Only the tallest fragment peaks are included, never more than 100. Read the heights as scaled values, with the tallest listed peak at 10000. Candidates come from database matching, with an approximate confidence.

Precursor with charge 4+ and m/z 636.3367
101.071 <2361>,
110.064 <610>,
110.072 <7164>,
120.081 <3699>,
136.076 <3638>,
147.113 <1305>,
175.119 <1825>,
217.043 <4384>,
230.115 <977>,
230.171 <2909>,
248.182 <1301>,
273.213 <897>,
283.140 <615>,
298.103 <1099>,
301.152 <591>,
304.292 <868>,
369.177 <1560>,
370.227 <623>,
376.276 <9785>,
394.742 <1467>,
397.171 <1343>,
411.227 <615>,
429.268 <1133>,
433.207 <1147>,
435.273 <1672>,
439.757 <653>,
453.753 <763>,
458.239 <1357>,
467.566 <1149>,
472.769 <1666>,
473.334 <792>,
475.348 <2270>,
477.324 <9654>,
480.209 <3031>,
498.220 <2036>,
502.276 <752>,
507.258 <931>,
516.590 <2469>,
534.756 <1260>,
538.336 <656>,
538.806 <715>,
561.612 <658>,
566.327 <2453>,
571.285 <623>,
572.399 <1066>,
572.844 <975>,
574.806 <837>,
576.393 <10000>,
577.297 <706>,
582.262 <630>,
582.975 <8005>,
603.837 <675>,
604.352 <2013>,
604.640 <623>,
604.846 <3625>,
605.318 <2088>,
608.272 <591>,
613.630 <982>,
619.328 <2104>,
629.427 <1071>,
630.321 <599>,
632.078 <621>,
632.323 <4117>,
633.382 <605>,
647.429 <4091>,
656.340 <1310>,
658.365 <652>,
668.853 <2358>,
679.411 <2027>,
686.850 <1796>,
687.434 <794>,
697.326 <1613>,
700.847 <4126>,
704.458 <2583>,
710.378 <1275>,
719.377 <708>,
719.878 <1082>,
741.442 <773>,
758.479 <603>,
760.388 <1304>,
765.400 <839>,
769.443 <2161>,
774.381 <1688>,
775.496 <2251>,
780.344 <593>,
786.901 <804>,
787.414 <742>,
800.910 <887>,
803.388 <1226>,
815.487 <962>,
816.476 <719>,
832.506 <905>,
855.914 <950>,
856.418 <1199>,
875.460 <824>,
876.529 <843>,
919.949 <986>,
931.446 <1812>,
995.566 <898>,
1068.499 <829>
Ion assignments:
376.276,y1 +K[TMT6plex]
477.324,y2 +T
576.393,y3 +V
704.458,y4 +Q
832.506,y5 +Q
995.566,y6 +Y
502.276,b3 +[TMT6plex]-QSG
769.443,b6 +PGL
453.753,b7^2 +H
574.806,b9^2 +NQ
632.323,b10^2 +D
700.847,b11^2 +H
467.566,b11^3
774.381,b12^2 +F
516.590,b12^3
855.914,b13^2 +Y
919.949,b14^2 +Q
613.630,b14^3
687.434,y4-17
815.487,y5-17
741.442,a6
632.078,p-17^4
101.071,imm. Q
110.072,imm. H
120.081,imm. F
136.076,imm. Y
230.171,whole tag
856.418,b13^2 isotope
Best match: [TMT6plex]-QSGPGLHNQDHFYQQVTK[TMT6plex] - 99%
Modifications: a TMT 6/10/11-plex tag on the N-terminus and a TMT 6/10/11-plex tag on K18
Calculated monoisotopic mass: 2541.3130 Da
Matched intensity: 44%
Backbone bonds with an ion: 12 of 17
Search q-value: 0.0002
Order taken from the database: Q1-G3, P4-L6, N8-Q9

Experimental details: Taxonomy: Rattus norvegicus. Sample conditions: material: adenohypophysis; multiplexed conditions: negative control and GnRH (gonadorelin) treated. The peptides result from digestion with trypsin. The measurements used Q Exactive HF as the mass spectrometer and HCD for fragmentation.